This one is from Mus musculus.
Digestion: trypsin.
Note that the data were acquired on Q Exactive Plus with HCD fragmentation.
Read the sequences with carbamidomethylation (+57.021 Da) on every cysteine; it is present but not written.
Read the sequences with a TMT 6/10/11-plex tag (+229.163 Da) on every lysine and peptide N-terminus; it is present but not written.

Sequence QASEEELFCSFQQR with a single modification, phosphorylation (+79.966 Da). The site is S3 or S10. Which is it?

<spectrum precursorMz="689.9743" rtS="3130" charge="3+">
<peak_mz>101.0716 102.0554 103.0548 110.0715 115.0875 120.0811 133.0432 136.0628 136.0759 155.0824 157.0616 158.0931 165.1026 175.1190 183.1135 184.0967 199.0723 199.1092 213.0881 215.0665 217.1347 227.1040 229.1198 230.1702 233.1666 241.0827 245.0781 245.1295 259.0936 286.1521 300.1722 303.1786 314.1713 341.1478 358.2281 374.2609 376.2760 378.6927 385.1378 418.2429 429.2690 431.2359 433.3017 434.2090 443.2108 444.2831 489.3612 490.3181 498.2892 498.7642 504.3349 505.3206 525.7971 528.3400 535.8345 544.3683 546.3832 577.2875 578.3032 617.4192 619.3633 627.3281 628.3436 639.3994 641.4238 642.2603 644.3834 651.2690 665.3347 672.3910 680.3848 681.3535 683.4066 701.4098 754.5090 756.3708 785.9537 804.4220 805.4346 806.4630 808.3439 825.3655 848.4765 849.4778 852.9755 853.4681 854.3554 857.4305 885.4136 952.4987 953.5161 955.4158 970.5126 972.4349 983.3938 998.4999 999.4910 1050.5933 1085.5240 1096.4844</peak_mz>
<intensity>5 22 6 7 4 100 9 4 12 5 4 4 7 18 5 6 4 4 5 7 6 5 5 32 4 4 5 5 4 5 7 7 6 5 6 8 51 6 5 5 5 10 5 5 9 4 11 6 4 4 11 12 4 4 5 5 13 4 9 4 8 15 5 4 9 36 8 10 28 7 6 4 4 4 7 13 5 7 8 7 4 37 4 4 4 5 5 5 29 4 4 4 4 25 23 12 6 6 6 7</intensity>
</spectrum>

S3, not S10, is consistent with y5+ at 665.3347, y6+ at 825.3655 and y7+ at 972.4349. The site is S3, that is, QAS(ph)EEELFCSFQQR.

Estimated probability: 99%
Explained peaks:
| m/z | ion |
|---|---|
| 101.07 | immonium Q |
| 102.06 | immonium E |
| 120.08 | immonium F |
| 133.04 | immonium C(cam) |
| 158.09 | y1-NH3+ |
| 175.12 | y1+ |
| 230.17 | whole tag |
| 286.15 | y2-NH3+ |
| 303.18 | y2+ |
| 358.23 | b1+ |
| 429.27 | b2+ |
| 431.24 | y3+ |
| 498.29 | b3-H3PO4+ |
| 578.30 | y4+ |
| 627.33 | b4-H3PO4+ |
| 665.33 | y5+ |
| 756.37 | b5-H3PO4+ |
| 808.34 | y6-NH3+ |
| 825.37 | y6+ |
| 854.36 | b5+ |
| 885.41 | b6-H3PO4+ |
| 955.42 | y7-NH3+ |
| 972.43 | y7+ |
| 983.39 | b6+ |
| 998.50 | b7-H3PO4+ |
| 1085.52 | y8+ |
| 1096.48 | b7+ |